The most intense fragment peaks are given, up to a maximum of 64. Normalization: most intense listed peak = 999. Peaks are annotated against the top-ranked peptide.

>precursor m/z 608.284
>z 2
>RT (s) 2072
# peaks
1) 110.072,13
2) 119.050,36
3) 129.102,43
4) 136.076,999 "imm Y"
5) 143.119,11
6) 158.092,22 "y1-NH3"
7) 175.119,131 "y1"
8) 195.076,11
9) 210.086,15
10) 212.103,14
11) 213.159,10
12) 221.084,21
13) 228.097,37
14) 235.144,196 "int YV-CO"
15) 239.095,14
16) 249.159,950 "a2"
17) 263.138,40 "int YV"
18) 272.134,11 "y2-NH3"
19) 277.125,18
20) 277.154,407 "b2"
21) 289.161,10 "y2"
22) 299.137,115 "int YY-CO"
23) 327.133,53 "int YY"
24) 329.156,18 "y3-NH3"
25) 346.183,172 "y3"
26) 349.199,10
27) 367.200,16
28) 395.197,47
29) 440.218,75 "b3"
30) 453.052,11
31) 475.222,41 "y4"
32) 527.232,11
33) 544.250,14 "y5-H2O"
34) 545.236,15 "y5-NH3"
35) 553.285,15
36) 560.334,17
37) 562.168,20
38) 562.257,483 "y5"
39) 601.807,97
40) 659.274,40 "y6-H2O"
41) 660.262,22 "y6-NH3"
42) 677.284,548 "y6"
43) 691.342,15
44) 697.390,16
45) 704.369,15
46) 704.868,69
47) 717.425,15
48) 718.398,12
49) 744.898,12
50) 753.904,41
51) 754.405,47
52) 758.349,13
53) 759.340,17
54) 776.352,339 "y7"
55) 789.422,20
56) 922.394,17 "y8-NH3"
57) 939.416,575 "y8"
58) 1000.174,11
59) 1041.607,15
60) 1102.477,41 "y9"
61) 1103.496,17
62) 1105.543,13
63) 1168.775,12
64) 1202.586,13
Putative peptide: LYYVDSEGNR [0.99]
Elemental formula: C53H78N14O19 | Monoisotopic mass: 1214.5568 Da | Protein match: Proteasome subunit beta type-5 (PSMB5, P28074) | Residues: 170-179 | Protein's organism: Homo sapiens | Measured neutral mass: 1214.553 Da

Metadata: organism=Homo sapiens. Spectra were acquired by HCD fragmentation.